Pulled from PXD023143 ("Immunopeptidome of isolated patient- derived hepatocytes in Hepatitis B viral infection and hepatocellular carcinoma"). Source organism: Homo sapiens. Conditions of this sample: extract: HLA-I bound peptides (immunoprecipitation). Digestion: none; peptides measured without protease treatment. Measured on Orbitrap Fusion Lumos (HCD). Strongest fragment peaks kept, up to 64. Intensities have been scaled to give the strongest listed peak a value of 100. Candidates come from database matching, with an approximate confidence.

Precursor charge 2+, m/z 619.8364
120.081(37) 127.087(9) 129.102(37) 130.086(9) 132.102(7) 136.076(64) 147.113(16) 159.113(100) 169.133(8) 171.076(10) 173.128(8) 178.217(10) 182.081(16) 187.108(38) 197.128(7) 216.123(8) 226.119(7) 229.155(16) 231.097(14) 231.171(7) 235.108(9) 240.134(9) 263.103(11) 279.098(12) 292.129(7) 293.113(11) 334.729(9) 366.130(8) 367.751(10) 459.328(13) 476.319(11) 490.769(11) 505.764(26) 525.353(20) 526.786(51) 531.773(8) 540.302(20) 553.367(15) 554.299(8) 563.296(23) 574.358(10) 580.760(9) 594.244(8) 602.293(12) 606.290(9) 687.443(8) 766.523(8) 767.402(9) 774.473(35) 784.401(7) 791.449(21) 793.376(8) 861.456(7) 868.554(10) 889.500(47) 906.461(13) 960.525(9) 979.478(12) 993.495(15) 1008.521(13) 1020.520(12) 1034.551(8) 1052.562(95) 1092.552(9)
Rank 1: SVYDSLDKALK
Assignment confidence: 0.99
Modified residues: none
Monoisotopic mass: 1237.6554 Da
Share of listed intensity explained: 51%
Bonds covered: 8 of 10
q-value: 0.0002
Source protein: Serine/threonine-protein kinase A-Raf (ARAF, P10398)
Position in protein: 40-50
Taxon: Homo sapiens
Neutral mass: 1237.658 Da
Stretches of unproven order: S1-V2, K8-A9
Fragment ions: y1+ at 147.113; y4+ at 459.328; y5+ at 574.358; y6+ at 687.443; y7+ at 774.473; y8+ at 889.500; y9+ at 1052.562; y9++ at 526.786; b2+ at 187.108; b9+ at 979.478; b10+ at 1092.552; y1-H2O+ at 129.102; y1-NH3+ at 130.086; y9-H2O+ at 1034.551; a2+ at 159.113; int YD at 279.098; int YDS at 366.130; imm. Y at 136.076